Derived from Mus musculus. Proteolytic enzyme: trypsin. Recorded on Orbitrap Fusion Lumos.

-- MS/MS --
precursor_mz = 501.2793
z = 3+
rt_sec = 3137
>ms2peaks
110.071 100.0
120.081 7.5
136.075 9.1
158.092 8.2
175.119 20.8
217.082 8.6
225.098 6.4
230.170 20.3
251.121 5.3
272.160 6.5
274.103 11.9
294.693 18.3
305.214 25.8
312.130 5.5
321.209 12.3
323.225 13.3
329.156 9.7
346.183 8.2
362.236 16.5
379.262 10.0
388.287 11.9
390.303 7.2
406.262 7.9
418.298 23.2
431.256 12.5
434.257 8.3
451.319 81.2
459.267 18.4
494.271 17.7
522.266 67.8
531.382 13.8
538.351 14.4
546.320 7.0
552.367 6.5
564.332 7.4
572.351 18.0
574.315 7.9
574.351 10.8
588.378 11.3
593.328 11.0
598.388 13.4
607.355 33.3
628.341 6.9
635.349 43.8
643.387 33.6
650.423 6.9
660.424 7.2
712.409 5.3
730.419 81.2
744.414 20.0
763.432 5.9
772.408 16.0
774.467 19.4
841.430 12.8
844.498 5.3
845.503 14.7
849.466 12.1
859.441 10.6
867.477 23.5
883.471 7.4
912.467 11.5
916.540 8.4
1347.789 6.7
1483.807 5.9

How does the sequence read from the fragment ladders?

Precursor m/z 501.2793 at 3+ works out to 1500.816 Da neutral mass.

y series | from C-terminus | start H2O + H+ (19.018):
y1 175.119: +156.101 = R
y3 346.183: +171.064 = perhaps G + N (order unknown)
y4 459.267: +113.084 = L/I
y5 572.351: +113.084 = L/I
y6 643.387: +71.036 = A
y7 730.419: +87.032 = S
y8 867.477: +137.058 = H
Gap between the last y ion and the whole peptide (MH+): 634.35 = a gap, left open

The b series goes from the N-terminus, and its starting value is a proton (1.007):
b1 362.236: +361.229 = G with the terminal +304.21
b2 522.266: +160.030 = C(+57.02)
b3 635.349: +113.083 = L/I
b4 772.408: +137.059 = H
b5 859.441: +87.033 = S

Sequence with mass gaps: (+304.21)-GC(+57.02)LHSALL<171.064>R. Leu and Ile weigh the same, so both are written L.

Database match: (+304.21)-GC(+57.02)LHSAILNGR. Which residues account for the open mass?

Gap 171.064 -> NG (171.064)
Total: 1500.816 Da calculated, 1500.816 Da from the precursor.

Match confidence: high, 99%
Interpreted peaks:
ion	m/z
y1	175.119
y3	346.183
y4	459.267
y5	572.351
y6	643.387
y7	730.419
y8	867.477
b1	362.236
b2	522.266
b3	635.349
b4	772.408
b5	859.441
y1-NH3	158.092
y3-NH3	329.156
y7-H2O	712.409
y8-H2O	849.466
b5-H2O	841.430
b6-H2O	912.467
a2	494.271
a3	607.355
a4	744.414
internal-HS	225.098
internal-SAI	272.160
Imm-H	110.071
whole tag	305.214
Likely interfering peptide: (+304.21)-IIEGGAAHK(+304.21) [z=3] - y1 451.319, b2 531.382, y2 588.378, b3 660.424, b5 774.467, y6 844.498, b6 845.503, b7 916.540